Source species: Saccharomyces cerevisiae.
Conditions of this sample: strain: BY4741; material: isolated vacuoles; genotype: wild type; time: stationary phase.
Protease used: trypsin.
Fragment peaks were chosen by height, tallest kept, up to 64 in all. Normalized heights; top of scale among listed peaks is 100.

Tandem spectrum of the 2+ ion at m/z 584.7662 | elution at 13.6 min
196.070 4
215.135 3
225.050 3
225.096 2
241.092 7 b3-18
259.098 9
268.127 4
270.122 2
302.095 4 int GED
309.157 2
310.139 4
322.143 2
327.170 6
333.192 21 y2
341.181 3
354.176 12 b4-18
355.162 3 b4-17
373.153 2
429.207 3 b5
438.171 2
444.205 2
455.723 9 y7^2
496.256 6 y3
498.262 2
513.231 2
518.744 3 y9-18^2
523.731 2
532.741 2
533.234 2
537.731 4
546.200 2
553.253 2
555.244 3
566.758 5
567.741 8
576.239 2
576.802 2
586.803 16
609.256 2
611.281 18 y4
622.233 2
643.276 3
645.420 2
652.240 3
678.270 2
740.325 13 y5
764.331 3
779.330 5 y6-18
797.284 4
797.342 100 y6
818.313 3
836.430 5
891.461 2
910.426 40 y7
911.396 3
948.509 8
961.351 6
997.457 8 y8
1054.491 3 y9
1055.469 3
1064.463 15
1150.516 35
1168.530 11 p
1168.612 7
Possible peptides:
#1 NGSIGEDYWK - 99%
Modified residues: none
Chemical formula: C52H73N13O18
Theoretical neutral mass: 1167.5197 Da
Error: -1.5 ppm
Intensity explained: 55%
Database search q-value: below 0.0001
Protein match: Translocation protein SEC66 (SEC66, P33754)
Position in protein: 123-132
Organism: Saccharomyces cerevisiae
Residues whose order the peaks leave open: W9-K10